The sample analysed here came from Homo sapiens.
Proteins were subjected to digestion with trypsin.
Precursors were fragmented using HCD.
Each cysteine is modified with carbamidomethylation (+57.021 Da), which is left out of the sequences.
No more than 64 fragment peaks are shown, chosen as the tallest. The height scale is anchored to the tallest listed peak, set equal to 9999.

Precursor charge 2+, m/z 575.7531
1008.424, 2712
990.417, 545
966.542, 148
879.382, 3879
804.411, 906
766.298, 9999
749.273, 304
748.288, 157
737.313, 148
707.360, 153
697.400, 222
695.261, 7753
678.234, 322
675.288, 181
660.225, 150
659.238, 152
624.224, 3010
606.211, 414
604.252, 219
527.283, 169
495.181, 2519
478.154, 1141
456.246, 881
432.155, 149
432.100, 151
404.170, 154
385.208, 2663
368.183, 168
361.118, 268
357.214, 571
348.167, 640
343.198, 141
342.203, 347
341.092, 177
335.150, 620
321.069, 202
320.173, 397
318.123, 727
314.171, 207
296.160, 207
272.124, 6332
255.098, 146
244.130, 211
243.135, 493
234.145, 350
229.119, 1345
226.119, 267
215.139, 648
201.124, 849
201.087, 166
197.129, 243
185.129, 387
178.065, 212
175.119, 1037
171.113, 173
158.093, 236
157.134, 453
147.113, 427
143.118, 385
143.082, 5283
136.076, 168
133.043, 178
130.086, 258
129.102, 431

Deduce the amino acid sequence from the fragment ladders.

Precursor m/z 575.7531 at 2+ works out to 1149.492 Da neutral mass.

Reading from the C-terminal end, the y series starts at water plus a proton (19.018):
y1 175.119: +156.101 = R
y2 335.150: +160.031 = C(+57.02)
y3 495.181: +160.031 = C(+57.02)
y4 624.224: +129.043 = E
y5 695.261: +71.037 = A
y6 766.298: +71.037 = A
y7 879.382: +113.084 = L/I
y8 1008.424: +129.042 = E
Last y ion to MH+: 142.07 = a mass that would fit A + A

Reading from the N-terminal end, the b series starts at a proton (1.007):
b ion 143.082: +142.075 = a mass that would fit A + A
b ion 272.124: +129.042 = E
b ion 385.208: +113.084 = L/I
b ion 456.246: +71.038 = A
b ion 527.283: +71.037 = A

Combined: (142.075 Da)ELAAECCR. These steps give only the mass of each gap. Any L could be I.

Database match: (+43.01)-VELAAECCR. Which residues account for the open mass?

142.075 = (+43.01)-V (calculated 142.074)
The whole peptide comes to 1149.491 Da, against 1149.492 measured.

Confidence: secure, 99%
Annotated peaks:
* 133.043 = Imm-C(cam)
* 143.082 = b1
* 157.134 = LA-CO internal
* 158.093 = y1-NH3
* 175.119 = y1
* 185.129 = LA internal
* 201.087 = AE internal
* 215.139 = EL-CO internal
* 243.135 = EL internal
* 244.130 = a2
* 272.124 = b2
* 296.160 = ELA-H2O internal
* 314.171 = ELA internal
* 318.123 = y2-NH3
* 321.069 = CC internal
* 335.150 = y2
* 357.214 = a3
* 361.118 = AEC internal
* 385.208 = b3
* 432.155 = AAEC internal
* 456.246 = b4
* 478.154 = y3-NH3
* 495.181 = y3
* 527.283 = b5
* 606.211 = y4-H2O
* 624.224 = y4
* 678.234 = y5-NH3
* 695.261 = y5
* 748.288 = y6-H2O
* 749.273 = y6-NH3
* 766.298 = y6
* 879.382 = y7
* 990.417 = y8-H2O
* 1008.424 = y8